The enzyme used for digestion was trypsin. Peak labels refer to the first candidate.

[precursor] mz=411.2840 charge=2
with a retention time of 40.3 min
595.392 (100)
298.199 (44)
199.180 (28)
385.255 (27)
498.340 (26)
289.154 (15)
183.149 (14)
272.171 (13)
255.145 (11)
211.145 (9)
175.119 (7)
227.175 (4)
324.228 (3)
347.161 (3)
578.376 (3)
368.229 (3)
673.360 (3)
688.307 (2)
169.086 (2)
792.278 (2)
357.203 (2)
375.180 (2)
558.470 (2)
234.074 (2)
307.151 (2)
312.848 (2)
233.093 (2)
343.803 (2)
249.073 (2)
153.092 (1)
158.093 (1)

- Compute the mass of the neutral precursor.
  That works out to 820.553 Da: (m/z − 1.00728) × 2.

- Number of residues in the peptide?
  It has 7 residues.

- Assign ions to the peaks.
  y5 at 595.392, y5^2 at 298.199, a2 at 199.180, y3 at 385.255, y4 at 498.340, internal IP-CO at 183.149, y2 at 272.171, y2-NH3 at 255.145, internal IP at 211.145, y1 at 175.119, b2 at 227.175, b3 at 324.228, y3-NH3 at 368.229, y1-NH3 at 158.093

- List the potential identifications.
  {"IIPLLPR": 0.99}

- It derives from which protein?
  Ribosomal protein L1p/L10e family (T20N10_10, Q9LXT5), residues 157 to 163 (not unique: other genes encoding it, 7).

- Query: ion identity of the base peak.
  Ion: y5. m/z: 595.392. Corresponds to the last 5 residues (PLLPR), charge 1+.

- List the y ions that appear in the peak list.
  y1, y2, y3, y4 and y5.